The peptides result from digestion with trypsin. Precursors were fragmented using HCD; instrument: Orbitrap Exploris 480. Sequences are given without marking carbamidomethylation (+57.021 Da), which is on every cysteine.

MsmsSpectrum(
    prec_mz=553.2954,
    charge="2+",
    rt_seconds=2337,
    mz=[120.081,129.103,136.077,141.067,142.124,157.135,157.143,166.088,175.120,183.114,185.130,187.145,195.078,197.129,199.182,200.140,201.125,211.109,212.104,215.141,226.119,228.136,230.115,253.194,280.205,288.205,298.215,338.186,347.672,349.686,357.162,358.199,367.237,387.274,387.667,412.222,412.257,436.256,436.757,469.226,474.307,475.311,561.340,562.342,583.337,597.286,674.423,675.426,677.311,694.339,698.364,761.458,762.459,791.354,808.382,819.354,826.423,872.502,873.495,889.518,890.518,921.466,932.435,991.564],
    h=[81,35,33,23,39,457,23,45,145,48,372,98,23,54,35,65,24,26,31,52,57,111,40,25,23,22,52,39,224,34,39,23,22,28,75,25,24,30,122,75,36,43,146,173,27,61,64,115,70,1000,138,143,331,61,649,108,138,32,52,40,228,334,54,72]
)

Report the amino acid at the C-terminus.
Arginine (R).

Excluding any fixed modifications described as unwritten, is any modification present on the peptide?
No.

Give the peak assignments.
175.12 -> y1 +R, 338.19 -> y2 +Y, 469.23 -> y3 +M, 597.29 -> y4 +Q, 694.34 -> y5 +P, 347.67 -> y5++, 808.38 -> y6 +N, 921.47 -> y7 +I, 185.13 -> b2 +AL, 298.22 -> b3 +I, 412.26 -> b4 +N, 677.31 -> y5-NH3, 791.35 -> y6-NH3, 280.21 -> b3-H2O, 157.14 -> a2, 200.14 -> int. IN-CO, 212.10 -> int. NP, 226.12 -> int. PQ, 228.14 -> int. IN, 357.16 -> int. PQM, 136.08 -> Y immonium

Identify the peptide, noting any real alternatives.
ALINPQMYR
Posterior probability: 99%

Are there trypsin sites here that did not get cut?
No missed sites.

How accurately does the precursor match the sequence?
Error in ppm: +1.1 (calculated m/z 553.2948).

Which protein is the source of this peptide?
E3 ubiquitin-protein ligase (LOC113498820, A0A7E5W2M6), residues 228 to 236.